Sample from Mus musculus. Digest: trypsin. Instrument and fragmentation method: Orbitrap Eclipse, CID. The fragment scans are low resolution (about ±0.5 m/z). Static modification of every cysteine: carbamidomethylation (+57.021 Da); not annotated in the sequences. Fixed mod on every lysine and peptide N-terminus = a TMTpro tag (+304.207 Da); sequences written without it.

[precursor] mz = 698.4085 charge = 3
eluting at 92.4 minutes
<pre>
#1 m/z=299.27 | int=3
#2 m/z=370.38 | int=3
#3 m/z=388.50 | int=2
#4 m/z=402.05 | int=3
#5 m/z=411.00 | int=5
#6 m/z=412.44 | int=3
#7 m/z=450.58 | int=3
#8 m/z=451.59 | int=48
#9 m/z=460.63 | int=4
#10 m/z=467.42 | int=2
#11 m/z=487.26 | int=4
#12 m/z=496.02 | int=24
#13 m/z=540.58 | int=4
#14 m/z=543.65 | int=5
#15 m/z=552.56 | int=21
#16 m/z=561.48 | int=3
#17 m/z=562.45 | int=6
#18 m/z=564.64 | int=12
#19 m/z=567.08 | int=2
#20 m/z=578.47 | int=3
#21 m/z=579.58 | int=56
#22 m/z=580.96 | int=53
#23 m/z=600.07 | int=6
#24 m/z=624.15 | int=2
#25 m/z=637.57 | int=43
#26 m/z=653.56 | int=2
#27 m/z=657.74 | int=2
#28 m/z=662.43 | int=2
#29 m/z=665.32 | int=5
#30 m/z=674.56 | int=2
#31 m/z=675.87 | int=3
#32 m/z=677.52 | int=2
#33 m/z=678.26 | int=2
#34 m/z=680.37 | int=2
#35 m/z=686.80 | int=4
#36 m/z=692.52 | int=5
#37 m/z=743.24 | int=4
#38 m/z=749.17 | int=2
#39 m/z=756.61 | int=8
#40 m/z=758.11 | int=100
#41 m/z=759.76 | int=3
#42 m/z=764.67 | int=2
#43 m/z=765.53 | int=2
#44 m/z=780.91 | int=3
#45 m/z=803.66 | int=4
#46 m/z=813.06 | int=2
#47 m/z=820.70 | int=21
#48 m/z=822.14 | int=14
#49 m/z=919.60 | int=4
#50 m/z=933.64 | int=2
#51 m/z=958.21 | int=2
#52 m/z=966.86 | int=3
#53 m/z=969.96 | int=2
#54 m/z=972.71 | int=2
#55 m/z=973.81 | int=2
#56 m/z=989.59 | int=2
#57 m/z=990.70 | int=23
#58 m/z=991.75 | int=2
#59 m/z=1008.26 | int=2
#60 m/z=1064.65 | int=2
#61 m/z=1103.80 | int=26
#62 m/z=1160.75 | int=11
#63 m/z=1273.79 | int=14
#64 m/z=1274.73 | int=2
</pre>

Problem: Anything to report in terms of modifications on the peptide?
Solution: Modifications to report: none.

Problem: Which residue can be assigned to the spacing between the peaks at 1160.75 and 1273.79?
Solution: The spacing of 113.04 matches leucine or isoleucine (L/I), whose residue mass is 113.08.

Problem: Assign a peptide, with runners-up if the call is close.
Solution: {"IEDEQAIGIQLQK": "99%"}

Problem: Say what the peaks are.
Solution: y4^2+ 411.00 | y1 451.59 | y5^2+ 467.42 | y6^2+ or b6^2+ 496.02 | y7^2+ or b7^2+ 552.56 | y2-H2O 561.48 | y2-NH3 562.45 | y2 579.58 | b8^2+ 580.96 | b9^2+ 637.57 | b11^2+ 758.11 | y4-NH3 803.66 | b12-H2O^2+ 813.06 | y4 820.70 | b12^2+ 822.14 | b5 919.60 | b6 or y6 990.70 | y7 or b7 1103.80 | b8 1160.75 | b9 1273.79 | b9 M+1 1274.73